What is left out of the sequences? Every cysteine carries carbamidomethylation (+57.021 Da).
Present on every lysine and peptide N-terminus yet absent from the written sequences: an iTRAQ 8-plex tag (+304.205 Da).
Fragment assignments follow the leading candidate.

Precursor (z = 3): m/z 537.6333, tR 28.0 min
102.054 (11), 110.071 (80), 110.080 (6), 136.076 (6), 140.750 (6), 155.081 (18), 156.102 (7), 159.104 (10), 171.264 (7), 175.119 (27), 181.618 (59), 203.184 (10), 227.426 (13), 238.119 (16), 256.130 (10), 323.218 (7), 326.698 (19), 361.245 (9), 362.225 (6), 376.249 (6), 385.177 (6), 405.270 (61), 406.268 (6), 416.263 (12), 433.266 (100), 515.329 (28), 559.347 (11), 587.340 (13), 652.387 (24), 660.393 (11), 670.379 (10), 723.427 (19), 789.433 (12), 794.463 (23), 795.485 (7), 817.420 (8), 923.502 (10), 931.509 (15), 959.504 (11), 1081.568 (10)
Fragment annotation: no ion series assigned
Peptide matches: no confident match

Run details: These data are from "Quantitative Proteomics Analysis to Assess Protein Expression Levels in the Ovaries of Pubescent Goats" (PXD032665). Sample source (organism): Capra hircus. Experimental condition: strain: Anhui white goat; material: ovary; itraq mix: prepubertal and pubertal ovaries. For digestion, trypsin was used. For these measurements the instrument was Q Exactive HF.